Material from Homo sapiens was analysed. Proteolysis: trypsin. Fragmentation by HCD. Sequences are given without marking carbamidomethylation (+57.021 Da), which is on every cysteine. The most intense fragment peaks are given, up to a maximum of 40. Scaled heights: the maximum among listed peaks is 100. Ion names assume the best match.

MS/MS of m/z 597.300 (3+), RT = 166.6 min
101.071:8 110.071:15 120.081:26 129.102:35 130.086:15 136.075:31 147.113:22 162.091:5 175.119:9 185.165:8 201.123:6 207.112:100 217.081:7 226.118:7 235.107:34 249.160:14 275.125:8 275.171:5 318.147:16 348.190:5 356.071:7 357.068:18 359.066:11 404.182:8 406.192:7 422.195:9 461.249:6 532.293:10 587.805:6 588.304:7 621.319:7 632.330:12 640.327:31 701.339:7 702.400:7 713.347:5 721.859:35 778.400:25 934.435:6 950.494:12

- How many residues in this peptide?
  A total of 16 residues.

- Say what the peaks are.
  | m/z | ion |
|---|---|
| 207.112 | a2 |
| 129.102 | y1-18 |
| 721.859 | y13^2 |
| 235.107 | b2 |
| 136.075 | imm(Y) |
| 640.327 | y12^2 |
| 120.081 | imm(F) |
| 778.400 | y14^2 |
| 147.113 | y1 |
| 130.086 | y1-17 |
| 950.494 | y9 |
| 532.293 | y10^2 |
| 588.304 | y11-18^2 isotope |
| 217.081 | internal SE |
| 406.192 | y4 |
| 621.319 | y6 |
| 587.805 | y11-18^2 |
| 201.123 | internal LS |
| 348.190 | b3 |
| 713.347 | y13-17^2 |

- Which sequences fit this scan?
    SFLYSELSNKSKSGDK: strong, 90%

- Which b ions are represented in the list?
  b2 and b3.